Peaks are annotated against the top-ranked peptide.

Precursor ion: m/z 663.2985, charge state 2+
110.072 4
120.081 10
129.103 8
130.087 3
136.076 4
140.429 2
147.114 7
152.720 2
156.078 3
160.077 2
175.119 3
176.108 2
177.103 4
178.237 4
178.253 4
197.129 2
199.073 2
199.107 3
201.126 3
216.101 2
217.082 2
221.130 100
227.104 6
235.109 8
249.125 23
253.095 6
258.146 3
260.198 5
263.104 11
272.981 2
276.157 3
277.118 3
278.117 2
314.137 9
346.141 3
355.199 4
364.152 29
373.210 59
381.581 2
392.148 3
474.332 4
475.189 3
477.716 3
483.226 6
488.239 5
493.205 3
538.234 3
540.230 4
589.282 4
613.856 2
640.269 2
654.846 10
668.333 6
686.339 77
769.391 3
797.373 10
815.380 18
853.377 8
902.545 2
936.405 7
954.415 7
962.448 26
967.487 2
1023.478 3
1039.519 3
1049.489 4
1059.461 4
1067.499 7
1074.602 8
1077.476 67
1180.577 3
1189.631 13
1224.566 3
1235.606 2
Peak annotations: imm(F) 120.081, y1-H2O 129.103, y1-NH3 130.087, y1 147.114, TD-H2O internal 199.073, PT internal 199.107, TD internal 217.082, a2 221.130, EP internal 227.104, FD-CO internal 235.109, b2 249.125, y2-H2O 258.146, FD internal 263.104, y2 276.157, FE internal 277.118, PTD internal 314.137, b3-H2O 346.141, y3-H2O 355.199, b3 364.152, y3 373.210, DFE internal 392.148, y4 488.239, b4-H2O 493.205, PTDPE internal 540.230, y5 589.282, b5 640.269, y6-H2O 668.333, y6 686.339, y7-H2O 797.373, y7 815.380, y8 962.448, y9-H2O 1059.461, y9 1077.476, y10 1224.566
Possible peptides:
1. TFDFEPTDPEK (prob. 0.99)
Modified residues: none | Precursor mass error: +0.1 ppm | Intensity explained: 77% | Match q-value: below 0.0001 | Organism: Caenorhabditis elegans | Residues whose order the peaks leave open: none

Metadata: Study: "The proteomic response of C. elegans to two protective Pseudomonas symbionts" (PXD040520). The analysed material came from Caenorhabditis elegans. Recorded for this sample: material: whole body; genotype: wild type; treatment: Pseudomonas lurida MYb11; time: 12 h post L4 (young adult); medium: peptone-free medium plates. Peptides were produced with trypsin as the protease. Instrument: Orbitrap Fusion Lumos (fragmentation by HCD).